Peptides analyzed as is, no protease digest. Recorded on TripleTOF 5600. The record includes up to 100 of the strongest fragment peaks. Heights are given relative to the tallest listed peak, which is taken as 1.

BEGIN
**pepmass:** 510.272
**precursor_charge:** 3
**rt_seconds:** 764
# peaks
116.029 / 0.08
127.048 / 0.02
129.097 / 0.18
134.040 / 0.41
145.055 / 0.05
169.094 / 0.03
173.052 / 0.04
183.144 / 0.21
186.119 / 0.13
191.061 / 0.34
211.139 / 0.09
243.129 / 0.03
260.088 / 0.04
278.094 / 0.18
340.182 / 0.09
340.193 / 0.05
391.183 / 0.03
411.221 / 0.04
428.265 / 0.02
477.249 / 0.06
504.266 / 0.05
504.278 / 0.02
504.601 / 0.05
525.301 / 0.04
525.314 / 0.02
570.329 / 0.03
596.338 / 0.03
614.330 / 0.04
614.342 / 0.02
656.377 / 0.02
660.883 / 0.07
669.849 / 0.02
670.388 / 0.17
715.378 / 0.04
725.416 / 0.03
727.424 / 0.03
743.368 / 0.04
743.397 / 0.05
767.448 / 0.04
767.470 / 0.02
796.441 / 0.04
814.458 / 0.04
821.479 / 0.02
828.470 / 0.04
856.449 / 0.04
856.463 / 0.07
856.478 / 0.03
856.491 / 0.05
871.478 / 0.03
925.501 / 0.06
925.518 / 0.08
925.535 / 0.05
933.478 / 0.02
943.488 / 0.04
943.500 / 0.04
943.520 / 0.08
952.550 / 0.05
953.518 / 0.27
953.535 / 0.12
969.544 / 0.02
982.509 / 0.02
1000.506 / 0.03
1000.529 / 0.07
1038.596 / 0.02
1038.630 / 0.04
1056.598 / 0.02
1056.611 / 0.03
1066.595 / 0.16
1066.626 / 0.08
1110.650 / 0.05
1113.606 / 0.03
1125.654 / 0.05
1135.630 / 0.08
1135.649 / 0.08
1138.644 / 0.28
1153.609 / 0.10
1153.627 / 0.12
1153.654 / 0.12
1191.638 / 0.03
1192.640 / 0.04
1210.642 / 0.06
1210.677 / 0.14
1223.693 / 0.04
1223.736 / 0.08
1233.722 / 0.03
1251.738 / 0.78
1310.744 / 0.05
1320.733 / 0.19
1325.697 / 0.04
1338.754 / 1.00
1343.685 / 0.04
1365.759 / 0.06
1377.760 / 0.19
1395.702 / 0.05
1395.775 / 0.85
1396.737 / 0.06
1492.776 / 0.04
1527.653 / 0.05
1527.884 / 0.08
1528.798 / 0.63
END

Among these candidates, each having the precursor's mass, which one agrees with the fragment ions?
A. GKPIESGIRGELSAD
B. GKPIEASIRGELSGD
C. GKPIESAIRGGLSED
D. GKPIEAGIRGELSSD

Answer: B, GKPIEASIRGELSGD. Count of matched b and y ions: 5 for A, 16 for B, 8 for C and 7 for D.

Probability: 0.99
Explained peaks: 1338.754 b13, 1395.775 b14, 1251.738 b12, 1528.798 p, 134.040 y1, 191.061 y2, 1138.644 b11, 1320.733 b13-H2O, 1377.760 b14-H2O, 278.094 y3, 186.119 b2, 340.182 internal PIE, 211.139 internal PI, 660.883 b13-H2O++, 504.601 p-NH3+++, 1310.744 a13, 504.266 p-H2O+++, 952.550 b9, 1343.685 y13, 173.052 y2-H2O, 411.221 internal PIEA, 260.088 y3-H2O, 1223.693 a12, 525.301 b5, 796.441 b8, 1325.697 y13-H2O, 391.183 y4, 169.094 b2-NH3, 1233.722 b12-H2O, 243.129 internal IE, 596.338 b6, 669.849 b13++, 933.478 y9, 428.265 internal ASIR